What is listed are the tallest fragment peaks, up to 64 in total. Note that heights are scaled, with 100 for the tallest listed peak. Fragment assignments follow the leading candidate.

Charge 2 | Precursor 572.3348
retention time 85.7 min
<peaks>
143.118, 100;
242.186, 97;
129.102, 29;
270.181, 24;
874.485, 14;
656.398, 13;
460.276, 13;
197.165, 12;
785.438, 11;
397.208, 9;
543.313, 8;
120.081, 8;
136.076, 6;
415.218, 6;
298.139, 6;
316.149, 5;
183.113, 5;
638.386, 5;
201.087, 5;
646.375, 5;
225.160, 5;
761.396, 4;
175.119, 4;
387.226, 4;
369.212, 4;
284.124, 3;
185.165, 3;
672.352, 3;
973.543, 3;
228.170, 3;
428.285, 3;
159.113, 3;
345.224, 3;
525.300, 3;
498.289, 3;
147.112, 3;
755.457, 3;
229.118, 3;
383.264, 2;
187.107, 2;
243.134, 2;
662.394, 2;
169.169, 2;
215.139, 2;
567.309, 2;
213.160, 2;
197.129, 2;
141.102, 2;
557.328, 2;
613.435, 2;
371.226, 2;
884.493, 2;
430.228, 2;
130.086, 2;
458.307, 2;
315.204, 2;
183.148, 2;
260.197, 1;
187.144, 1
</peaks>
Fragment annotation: y4 = 460.276, y6 +SV = 646.375, y7 +D = 761.396, y8 +L = 874.485, y9 +V = 973.543, b2 +[Carbamidomethyl]-LV = 270.181, b3 +L = 383.264, b4 +D = 498.289, y2-18 = 201.087, b5-18 = 567.309, a1 = 143.118, a2 = 242.186, internal SV-28 = 159.113, internal VL-28 = 185.165, internal SV = 187.107, internal VL = 213.160, internal LE-28 = 215.139, internal VK = 228.170, internal LD = 229.118, internal LE = 243.134, internal LDS-18 = 298.139, internal SVK = 315.204, internal LDS = 316.149, internal KLE = 371.226, internal VLDS = 415.218, internal SVKL = 428.285, internal DSVK = 430.228
Peptide matches:
1. [Carbamidomethyl]-LVLDSVKLEA, 85%
Modifications: carbamidomethylation on the N-terminus
Theoretical neutral mass: 1142.6547 Da
Precursor mass error: +0.3 ppm
Bond coverage: 5 of 9
From protein: Tubulin-specific chaperone A (TBCA, O75347)
Residues: 99-108
Taxon: Homo sapiens
Order taken from the database: S5-V6, K7-A10

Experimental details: The sample material stems from Homo sapiens. Sample details: strain: LN308 glioblastoma cell line; material: conditioned medium (secretome); medium: serum-free DMEM; extract: ethanol-precipitated proteins, tryptic digest. Enzymatic digestion was performed using trypsin. Data were collected with HCD fragmentation on Q Exactive.